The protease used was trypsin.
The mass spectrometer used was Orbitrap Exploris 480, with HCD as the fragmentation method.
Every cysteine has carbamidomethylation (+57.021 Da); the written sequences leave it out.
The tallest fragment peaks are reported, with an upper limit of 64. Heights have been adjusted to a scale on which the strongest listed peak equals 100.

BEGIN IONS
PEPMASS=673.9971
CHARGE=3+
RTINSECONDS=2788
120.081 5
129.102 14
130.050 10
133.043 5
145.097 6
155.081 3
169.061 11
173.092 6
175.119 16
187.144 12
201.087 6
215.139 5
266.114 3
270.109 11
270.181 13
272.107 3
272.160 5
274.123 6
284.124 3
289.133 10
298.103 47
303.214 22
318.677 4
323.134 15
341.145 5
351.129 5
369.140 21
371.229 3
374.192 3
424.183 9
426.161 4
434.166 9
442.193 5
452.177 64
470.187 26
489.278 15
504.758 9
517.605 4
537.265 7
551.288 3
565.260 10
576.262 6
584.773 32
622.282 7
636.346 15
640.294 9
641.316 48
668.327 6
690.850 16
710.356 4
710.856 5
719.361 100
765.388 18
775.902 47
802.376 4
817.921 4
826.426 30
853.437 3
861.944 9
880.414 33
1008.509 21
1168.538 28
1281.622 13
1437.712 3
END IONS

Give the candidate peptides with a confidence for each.
[Gln->pyro-Glu]-QGEATLGVICKDEFGEKR
Probability: 0.99

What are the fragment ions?
175.119 (y1 +R); 303.214 (y2 +K); 489.278 (y4 +GE); 636.346 (y5 +F); 318.677 (y5++); 765.388 (y6 +E); 880.414 (y7 +D); 1008.509 (y8 +K); 504.758 (y8++); 1168.538 (y9 +C); 584.773 (y9++); 1281.622 (y10 +I); 641.316 (y10++); 690.850 (y11++ +V); 1437.712 (y12 +G); 719.361 (y12++); 775.902 (y13++ +L); 826.426 (y14++ +T); 861.944 (y15++ +A); 169.061 (b2 +[Gln->pyro-Glu]-QG); 298.103 (b3 +E); 369.140 (b4 +A); 470.187 (b5 +T); 640.294 (b7 +LG); 374.192 (y6-H2O++); 576.262 (y9-NH3++); 710.356 (y12-H2O++); 853.437 (y15-NH3++); 351.129 (b4-H2O); 452.177 (b5-H2O); 565.260 (b6-H2O); 622.282 (b7-H2O); 270.109 (a3); 341.145 (a4); 442.193 (a5); 668.327 (parent-NH3+++); 145.097 (int. AT-CO); 155.081 (int. AT-H2O); 173.092 (int. AT); 187.144 (int. TL-CO); 201.087 (int. EA); 215.139 (int. TL); 270.181 (int. LGV); 272.160 (int. TLG); 274.123 (int. IC); 289.133 (int. CK); 371.229 (int. TLGV); 120.081 (immonium F); 133.043 (immonium C(cam)); 710.856 (y12-H2O++ iso1)

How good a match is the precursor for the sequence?
Referenced to the computed m/z of 673.9983, the error is -1.8 ppm.

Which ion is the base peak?
m/z 719.361 is labelled y12++, which refers to the last 12 residues (GVICKDEFGEKR), charge 2+.

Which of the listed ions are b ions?
b2, b3, b4, b5 and b7.